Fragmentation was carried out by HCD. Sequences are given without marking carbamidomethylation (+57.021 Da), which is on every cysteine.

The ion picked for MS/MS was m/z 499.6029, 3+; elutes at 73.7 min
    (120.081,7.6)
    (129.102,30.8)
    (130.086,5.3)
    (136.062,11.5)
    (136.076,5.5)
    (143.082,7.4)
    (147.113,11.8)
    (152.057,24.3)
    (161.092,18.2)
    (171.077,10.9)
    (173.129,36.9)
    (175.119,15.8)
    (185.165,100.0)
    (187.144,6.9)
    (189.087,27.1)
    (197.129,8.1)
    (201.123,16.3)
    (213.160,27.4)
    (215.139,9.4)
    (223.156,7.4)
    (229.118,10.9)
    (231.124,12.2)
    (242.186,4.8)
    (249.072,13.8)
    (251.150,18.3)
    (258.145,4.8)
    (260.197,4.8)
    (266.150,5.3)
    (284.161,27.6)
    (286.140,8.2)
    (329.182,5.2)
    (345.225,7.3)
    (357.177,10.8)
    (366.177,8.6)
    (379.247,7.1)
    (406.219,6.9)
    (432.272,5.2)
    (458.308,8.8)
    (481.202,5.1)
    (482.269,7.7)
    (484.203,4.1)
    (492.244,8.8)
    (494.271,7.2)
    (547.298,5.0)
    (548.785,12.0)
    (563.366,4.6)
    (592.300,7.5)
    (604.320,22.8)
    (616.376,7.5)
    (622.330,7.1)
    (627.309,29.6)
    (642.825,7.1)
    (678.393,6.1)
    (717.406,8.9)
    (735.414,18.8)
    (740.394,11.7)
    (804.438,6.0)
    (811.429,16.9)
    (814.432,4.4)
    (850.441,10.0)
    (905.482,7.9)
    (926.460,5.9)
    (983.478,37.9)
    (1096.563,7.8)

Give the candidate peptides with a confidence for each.
* VLTSLGDAIKHLDD (confidence 99%)

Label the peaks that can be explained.
185.165	a2
983.478	y9
627.309	y5
213.160	b2
811.429	y7
249.072	y2
548.785	y10^2+
740.394	y6
357.177	internal LGDA
492.244	y9^2+
366.177	internal HLD
286.140	internal LGD
1096.563	y10
592.300	y11^2+
494.271	internal KHLD
379.247	internal IKH
642.825	y12^2+
406.219	y7^2+
926.460	y8
481.202	y4-18
258.145	internal SLG

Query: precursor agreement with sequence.
The mass error is -0.9 ppm, as the calculated m/z is 499.6034.

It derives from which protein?
Hemoglobin subunit gamma-2 (HBG2, P69892), residues 68 to 81.

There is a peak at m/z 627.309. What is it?
At m/z 627.309 the ion is y5, which denotes the last 5 residues (KHLDD), charge 1+.

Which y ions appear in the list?
y2, y5, y6, y7, y8, y9, y10, y11 and y12.